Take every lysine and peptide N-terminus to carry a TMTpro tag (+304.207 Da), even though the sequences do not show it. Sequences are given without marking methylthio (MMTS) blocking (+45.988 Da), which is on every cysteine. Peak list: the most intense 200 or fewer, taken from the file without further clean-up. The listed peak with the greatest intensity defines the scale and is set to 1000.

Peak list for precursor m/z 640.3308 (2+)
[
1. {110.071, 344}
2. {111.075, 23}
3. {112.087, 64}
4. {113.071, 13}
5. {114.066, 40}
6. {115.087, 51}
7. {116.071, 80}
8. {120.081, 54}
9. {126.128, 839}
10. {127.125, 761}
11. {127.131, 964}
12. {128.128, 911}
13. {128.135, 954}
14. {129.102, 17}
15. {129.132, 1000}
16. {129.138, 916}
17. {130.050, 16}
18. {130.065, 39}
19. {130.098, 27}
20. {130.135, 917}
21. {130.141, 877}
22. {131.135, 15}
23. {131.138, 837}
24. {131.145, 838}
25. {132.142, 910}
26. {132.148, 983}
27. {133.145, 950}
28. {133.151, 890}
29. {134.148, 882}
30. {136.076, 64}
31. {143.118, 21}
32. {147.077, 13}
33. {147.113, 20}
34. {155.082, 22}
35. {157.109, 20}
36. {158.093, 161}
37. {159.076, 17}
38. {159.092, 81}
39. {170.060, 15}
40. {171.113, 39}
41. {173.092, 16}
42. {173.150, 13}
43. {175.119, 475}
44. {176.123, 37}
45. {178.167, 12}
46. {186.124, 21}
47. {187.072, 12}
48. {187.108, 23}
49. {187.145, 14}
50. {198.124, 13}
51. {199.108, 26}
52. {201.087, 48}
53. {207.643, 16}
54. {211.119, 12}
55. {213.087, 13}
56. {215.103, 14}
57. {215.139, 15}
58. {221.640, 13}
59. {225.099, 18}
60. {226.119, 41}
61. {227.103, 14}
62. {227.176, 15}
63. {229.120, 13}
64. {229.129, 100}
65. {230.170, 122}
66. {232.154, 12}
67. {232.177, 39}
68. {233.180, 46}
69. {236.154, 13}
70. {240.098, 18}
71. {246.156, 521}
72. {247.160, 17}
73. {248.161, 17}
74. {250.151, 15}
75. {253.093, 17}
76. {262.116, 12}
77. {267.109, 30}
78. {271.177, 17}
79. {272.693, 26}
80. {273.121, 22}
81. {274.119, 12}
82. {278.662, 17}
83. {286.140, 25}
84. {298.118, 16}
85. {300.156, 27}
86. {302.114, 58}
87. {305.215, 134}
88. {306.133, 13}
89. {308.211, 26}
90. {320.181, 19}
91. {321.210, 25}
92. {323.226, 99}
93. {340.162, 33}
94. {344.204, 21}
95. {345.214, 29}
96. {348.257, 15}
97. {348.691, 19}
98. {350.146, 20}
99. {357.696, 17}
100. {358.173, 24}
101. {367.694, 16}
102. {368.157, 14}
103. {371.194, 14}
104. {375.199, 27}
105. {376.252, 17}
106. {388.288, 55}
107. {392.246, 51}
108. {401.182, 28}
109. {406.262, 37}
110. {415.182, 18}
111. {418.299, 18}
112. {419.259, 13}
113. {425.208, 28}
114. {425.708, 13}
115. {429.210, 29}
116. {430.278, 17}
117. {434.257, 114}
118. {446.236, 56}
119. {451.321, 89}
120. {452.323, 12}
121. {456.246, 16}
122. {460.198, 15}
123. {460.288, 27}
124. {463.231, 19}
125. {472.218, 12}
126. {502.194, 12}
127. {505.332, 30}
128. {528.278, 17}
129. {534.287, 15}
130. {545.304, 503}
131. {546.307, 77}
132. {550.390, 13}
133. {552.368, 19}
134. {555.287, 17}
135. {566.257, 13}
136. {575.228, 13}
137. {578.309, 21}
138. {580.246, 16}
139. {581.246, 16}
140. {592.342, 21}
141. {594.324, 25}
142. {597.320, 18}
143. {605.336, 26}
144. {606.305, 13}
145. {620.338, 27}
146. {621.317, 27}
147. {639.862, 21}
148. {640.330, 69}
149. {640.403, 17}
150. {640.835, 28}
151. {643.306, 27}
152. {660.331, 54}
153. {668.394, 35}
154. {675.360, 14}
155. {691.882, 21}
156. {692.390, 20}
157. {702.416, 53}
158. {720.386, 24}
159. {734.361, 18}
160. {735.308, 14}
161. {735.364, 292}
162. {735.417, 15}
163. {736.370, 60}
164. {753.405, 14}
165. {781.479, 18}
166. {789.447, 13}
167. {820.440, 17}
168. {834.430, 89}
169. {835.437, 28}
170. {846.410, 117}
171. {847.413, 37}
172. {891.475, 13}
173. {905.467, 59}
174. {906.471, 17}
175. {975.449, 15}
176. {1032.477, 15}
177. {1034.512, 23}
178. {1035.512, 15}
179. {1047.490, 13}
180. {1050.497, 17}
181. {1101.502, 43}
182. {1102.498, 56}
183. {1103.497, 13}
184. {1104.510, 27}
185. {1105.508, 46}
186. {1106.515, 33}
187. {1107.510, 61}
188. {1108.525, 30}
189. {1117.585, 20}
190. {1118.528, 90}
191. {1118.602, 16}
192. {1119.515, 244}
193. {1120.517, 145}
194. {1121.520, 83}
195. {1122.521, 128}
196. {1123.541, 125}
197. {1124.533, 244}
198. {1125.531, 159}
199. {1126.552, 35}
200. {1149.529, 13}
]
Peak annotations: 112.087 (immonium R-NH3), 126.128 (tag reporter), 127.125 (tag reporter), 127.131 (tag reporter), 128.128 (tag reporter), 128.135 (tag reporter), 129.132 (tag reporter), 129.138 (tag reporter), 130.135 (tag reporter), 130.141 (tag reporter), 131.135 (tag reporter), 131.138 (tag reporter), 131.145 (tag reporter), 132.142 (tag reporter), 132.148 (tag reporter), 133.145 (tag reporter), 133.151 (tag reporter), 134.148 (tag reporter), 143.118 (int. VA-CO), 157.109 (y_1-H2O), 158.093 (y_1-NH3), 159.092 (immonium W), 171.113 (int. VA), 173.092 (int. AE-CO), 175.119 (y_1), 176.123 (y_1 isotope), 187.108 (int. DV-CO), 201.087 (int. AE), 215.103 (int. DV), 229.129 (y_2-NH3), 246.156 (y_2), 247.160 (y_2 isotope), 274.119 (int. WD-CO), 286.140 (int. DVA), 300.156 (int. VAE), 302.114 (int. WD), 305.215 (tag ion), 358.173 (y_3-NH3), 371.194 (int. VAEA), 375.199 (y_3), 401.182 (int. WDV), 406.262 (a_1), 415.182 (int. DVAE), 429.210 (y_4-NH3), 434.257 (b_1), 446.236 (y_4), 472.218 (int. WDVA), 528.278 (y_5-NH3), 545.304 (y_5), 546.307 (y_5 isotope), 592.342 (a_2), 620.338 (b_2), 640.330 (parent^2), 640.835 (parent^2 isotope), 643.306 (y_6-NH3), 660.331 (y_6), 735.364 (b_3), 736.370 (b_3 isotope), 834.430 (b_4), 835.437 (b_4 isotope), 846.410 (y_7), 847.413 (y_7 isotope), 905.467 (b_5), 906.471 (b_5 isotope), 1034.512 (b_6), 1035.512 (b_6 isotope)
Potential peptides: {"EWDVAEAR": "99%"}
Molecular formula: C50[13C]7H87N13[15N]2O18
Calculated monoisotopic mass: 1278.6529 Da
Share of listed intensity explained: 80%
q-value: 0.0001
Taxon: Homo sapiens
Measured neutral mass: 1278.647 Da

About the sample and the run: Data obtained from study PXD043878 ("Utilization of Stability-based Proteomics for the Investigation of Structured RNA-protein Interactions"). Source organism: Homo sapiens. Sample conditions: strain: LNCaP; material: nuclear lysate. The digesting enzyme was trypsin. Precursors were fragmented using HCD; instrument: Orbitrap Exploris 480.